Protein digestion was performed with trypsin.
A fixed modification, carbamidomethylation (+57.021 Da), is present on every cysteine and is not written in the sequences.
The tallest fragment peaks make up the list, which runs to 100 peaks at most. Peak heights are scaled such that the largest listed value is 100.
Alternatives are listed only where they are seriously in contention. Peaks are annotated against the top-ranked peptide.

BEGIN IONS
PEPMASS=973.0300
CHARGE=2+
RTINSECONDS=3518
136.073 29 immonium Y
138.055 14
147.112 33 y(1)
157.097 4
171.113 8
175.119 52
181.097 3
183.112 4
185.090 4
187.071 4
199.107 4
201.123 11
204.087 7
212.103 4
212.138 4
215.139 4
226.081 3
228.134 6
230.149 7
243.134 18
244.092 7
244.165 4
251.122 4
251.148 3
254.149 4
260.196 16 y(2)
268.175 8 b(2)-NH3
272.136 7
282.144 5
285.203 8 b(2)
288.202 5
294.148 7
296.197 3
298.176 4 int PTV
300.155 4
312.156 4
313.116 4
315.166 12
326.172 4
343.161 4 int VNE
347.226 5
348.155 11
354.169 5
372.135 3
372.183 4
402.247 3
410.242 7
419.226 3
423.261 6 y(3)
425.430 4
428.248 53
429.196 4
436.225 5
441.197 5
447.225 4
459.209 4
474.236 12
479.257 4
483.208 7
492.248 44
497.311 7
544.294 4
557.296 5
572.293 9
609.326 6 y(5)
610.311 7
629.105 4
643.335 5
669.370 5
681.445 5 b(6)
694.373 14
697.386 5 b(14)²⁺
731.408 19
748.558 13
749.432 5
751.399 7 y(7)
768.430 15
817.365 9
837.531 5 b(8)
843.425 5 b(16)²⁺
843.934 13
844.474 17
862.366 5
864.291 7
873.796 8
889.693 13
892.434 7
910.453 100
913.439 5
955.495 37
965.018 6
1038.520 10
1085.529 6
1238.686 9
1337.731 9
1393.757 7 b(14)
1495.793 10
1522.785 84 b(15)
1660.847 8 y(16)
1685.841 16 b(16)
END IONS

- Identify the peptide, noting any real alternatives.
  KRPTVVGVNENAAGEYIK
Confidence in the match: confident, 99%

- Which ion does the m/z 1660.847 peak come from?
  That's y(16) at m/z 1660.847, in other words the last 16 residues (PTVVGVNENAAGEYIK), charge 1+.